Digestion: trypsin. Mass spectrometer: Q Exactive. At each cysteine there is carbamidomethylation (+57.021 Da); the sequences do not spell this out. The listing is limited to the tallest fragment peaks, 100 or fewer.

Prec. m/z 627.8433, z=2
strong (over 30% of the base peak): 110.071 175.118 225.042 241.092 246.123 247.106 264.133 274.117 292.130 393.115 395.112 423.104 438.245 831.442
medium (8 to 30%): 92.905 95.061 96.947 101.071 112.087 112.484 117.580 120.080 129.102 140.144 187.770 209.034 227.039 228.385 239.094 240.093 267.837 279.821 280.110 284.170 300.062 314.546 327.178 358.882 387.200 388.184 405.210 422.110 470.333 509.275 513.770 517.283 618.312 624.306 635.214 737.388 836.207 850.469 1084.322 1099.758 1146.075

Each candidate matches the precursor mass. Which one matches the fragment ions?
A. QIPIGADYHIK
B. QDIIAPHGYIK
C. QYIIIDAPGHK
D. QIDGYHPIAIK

QYIIIDAPGHK, option C.

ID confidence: confident
Interpreted peaks:
m/z 101.071: a_1
m/z 110.071: immonium H
m/z 129.102: y_1-H2O
m/z 264.133: a_2
m/z 274.117: b_2-H2O
m/z 284.170: y_2
m/z 292.130: b_2
m/z 387.200: b_3-H2O
m/z 388.184: b_3-NH3
m/z 405.210: b_3
m/z 438.245: y_4
m/z 509.275: y_5
m/z 624.306: y_6
m/z 737.388: y_7
m/z 850.469: y_8